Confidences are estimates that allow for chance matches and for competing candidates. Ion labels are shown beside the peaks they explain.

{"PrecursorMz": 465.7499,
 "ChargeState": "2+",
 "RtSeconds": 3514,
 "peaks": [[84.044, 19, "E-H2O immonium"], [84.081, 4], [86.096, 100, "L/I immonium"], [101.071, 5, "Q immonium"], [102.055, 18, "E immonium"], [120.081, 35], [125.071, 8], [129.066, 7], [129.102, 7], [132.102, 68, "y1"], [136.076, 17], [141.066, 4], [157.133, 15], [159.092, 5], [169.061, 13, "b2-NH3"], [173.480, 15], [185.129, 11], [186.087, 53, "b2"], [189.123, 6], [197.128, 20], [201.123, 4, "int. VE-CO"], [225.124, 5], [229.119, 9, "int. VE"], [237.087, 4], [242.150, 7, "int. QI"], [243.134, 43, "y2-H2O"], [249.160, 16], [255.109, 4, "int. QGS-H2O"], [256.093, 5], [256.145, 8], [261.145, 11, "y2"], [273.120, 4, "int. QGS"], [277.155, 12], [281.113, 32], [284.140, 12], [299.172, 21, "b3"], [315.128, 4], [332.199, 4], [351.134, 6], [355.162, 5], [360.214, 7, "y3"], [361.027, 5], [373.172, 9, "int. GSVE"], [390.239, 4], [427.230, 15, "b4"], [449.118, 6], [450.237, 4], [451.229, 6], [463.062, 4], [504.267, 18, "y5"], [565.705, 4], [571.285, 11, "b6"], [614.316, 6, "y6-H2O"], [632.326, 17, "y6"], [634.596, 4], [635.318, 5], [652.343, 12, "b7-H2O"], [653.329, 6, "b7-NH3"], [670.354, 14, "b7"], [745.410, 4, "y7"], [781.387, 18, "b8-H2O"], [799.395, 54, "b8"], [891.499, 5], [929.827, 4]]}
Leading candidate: GQIQGSVEL
Confidence: 0.99
PTMs: none
Monoisotopic mass: 929.4818 Da
Matched intensity: 64%
Organism: Homo sapiens
Order not fixed by the main ion series: G1-Q2, G5-S6

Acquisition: Derived from Homo sapiens. Sample details: run type: fraction series; strain: SK-N-MC expressing HLA-A*02:01; material: cells; health: Ewing sarcoma; treatment: untreated; extract: HLA class I peptides (bb7.2 immunoprecipitation); fraction: 7. Prep note: protease digestion skipped. What were the spectra measured on? Orbitrap Fusion.